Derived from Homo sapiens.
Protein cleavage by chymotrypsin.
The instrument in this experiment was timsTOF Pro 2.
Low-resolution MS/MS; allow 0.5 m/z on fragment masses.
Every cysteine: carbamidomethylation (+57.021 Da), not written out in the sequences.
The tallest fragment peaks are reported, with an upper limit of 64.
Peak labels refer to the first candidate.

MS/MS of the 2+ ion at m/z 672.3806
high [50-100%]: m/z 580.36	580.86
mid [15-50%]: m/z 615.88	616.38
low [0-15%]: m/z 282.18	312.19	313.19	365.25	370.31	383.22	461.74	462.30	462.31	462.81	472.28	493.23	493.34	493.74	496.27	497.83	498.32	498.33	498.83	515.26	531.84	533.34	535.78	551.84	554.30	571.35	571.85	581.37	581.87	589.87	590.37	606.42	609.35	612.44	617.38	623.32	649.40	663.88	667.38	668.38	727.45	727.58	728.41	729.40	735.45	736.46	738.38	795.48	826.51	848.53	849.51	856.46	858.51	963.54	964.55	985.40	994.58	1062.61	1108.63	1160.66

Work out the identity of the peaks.
* 282.18 = b3
* 365.25 = y3
* 493.34 = y4
* 496.27 = b5
* 531.84 = y9++
* 554.30 = b10++
* 580.36 = y10++
* 589.87 = b11++
* 606.42 = y5
* 609.35 = b6
* 615.88 = y11++
* 735.45 = y6
* 736.46 = y6 isotope
* 738.38 = b7
* 848.53 = y7
* 963.54 = y8
* 964.55 = y8 isotope
* 1062.61 = y9
* 1160.66 = b11-H2O

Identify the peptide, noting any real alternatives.
[Acetyl]-AAPVDLELKKAF - 0.99

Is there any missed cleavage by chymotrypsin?
Yes; the enzyme missed 2, after L6 and L8.

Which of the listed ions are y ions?
y3, y4, y5, y6, y7, y8, y9, y10 and y11.